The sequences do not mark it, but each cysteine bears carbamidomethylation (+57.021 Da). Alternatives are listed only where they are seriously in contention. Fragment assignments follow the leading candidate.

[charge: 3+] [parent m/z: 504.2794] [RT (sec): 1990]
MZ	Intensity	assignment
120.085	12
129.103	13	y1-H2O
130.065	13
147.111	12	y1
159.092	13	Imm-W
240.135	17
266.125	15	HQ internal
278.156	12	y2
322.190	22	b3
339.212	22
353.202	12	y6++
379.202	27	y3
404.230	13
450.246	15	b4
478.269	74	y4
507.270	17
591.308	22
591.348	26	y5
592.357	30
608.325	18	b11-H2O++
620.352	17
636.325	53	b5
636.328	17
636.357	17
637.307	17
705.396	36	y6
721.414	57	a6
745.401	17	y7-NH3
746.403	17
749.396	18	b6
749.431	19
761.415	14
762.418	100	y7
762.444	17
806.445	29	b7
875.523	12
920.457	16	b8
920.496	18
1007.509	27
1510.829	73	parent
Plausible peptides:
  LAHQWLGNLVTMK [99%]
Precursor mass error: +2.5 ppm | Explained intensity: 66% | Bonds covered: 10 of 12 | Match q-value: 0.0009

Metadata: Sample species: Schistosoma haematobium. Sample conditions: strain: Egyptian strain. Digestion was done with trypsin. The data come from TripleTOF 5600.